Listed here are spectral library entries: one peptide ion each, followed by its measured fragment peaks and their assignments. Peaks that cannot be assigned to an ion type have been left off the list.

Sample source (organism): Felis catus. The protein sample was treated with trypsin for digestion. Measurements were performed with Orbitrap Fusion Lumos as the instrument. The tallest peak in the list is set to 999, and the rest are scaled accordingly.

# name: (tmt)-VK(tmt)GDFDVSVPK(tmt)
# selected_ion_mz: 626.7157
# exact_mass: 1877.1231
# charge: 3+
120.081 | 108 [imm F]
230.170 | 555 [whole tag]
376.276 | 385 [y1]
429.777 | 429 [b4++]
473.329 | 863 [y2]
560.824 | 999 [b6++]
610.357 | 246 [b7++]
644.869 | 492 [b8-H2O++]
653.875 | 476 [b8++]
659.429 | 130 [y4]
694.406 | 151 [b9-H2O++]
758.502 | 232 [y5]
775.453 | 139 [y10++]
1120.635 | 144 [b6]
Confidence: high

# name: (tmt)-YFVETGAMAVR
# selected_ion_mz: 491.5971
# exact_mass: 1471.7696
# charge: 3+
102.055 | 127 [imm E]
120.081 | 240 [imm F]
136.076 | 206 [imm Y]
175.119 | 178 [y1]
230.170 | 999 [whole tag]
393.233 | 295 [b1]
476.267 | 202 [y4]
512.305 | 134 [a2]
540.303 | 654 [b2]
547.302 | 187 [y5]
604.325 | 239 [y6]
639.371 | 486 [b3]
705.371 | 152 [y7]
768.414 | 305 [b4]
Confidence: high

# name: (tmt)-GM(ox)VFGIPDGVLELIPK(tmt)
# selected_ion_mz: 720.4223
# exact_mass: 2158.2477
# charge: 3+
120.080 | 105 [imm F]
230.169 | 187 [whole tag]
243.133 | 121 [internal LE]
270.108 | 154 [internal PDG]
356.217 | 46 [internal LEL]
369.176 | 125 [internal PDGV]
376.275 | 236 [y1]
473.327 | 999 [y2]
482.262 | 47 [internal PDGVL]
586.413 | 75 [y3]
611.304 | 77 [internal PDGVLE]
673.384 | 60 [b5-CH4SO]
699.496 | 63 [y4]
737.384 | 187 [b5]
786.470 | 108 [b6-CH4SO]
822.468 | 96 [a6]
850.468 | 757 [b6]
1119.567 | 132 [b9]
1218.635 | 163 [b10]
Confidence: high

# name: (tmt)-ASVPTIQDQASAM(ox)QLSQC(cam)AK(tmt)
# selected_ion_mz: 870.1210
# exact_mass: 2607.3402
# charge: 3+
101.071 | 127 [imm Q]
230.170 | 252 [whole tag]
276.100 | 161 [internal M(ox)Q]
301.207 | 242 [b1]
376.277 | 499 [y1]
388.240 | 300 [b2]
447.313 | 355 [y2]
459.314 | 201 [a3]
487.308 | 999 [b3]
607.344 | 347 [y3]
685.408 | 312 [b5]
735.401 | 298 [y4]
798.493 | 601 [b6]
822.435 | 942 [y5]
926.549 | 289 [b7]
935.523 | 383 [y6]
1041.572 | 355 [b8]
1052.521 | 200 [y17-H2O++]
1146.607 | 189 [y8-CH4SO]
Confidence: high

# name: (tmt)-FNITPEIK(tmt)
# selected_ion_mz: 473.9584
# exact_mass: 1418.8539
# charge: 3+
120.081 | 36 [imm F]
199.107 | 159 [internal TP]
227.102 | 153 [internal PE]
230.170 | 247 [whole tag]
358.231 | 158 [y4++]
376.275 | 454 [y1]
377.238 | 125 [b1]
463.285 | 97 [a2]
489.359 | 561 [y2]
491.281 | 999 [b2]
576.370 | 375 [a3]
600.391 | 77 [y3-H2O]
604.365 | 571 [b3]
618.402 | 296 [y3]
677.419 | 43 [a4]
687.402 | 49 [b4-H2O]
705.413 | 222 [b4]
715.455 | 701 [y4]
931.504 | 40 [b6]
Confidence: high

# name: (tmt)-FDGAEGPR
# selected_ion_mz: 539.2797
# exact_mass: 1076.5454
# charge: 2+
112.087 | 76 [imm R-NH3]
158.092 | 111 [y1-NH3]
175.119 | 471 [y1]
230.170 | 943 [whole tag]
255.145 | 674 [y2-NH3]
272.172 | 263 [y2]
349.243 | 206 [a1]
377.238 | 333 [b1]
458.236 | 822 [y4]
530.274 | 81 [prec-H2O++]
620.324 | 999 [b4]
701.321 | 341 [y7]
778.392 | 104 [a6]
806.387 | 606 [b6]
Confidence: fairly high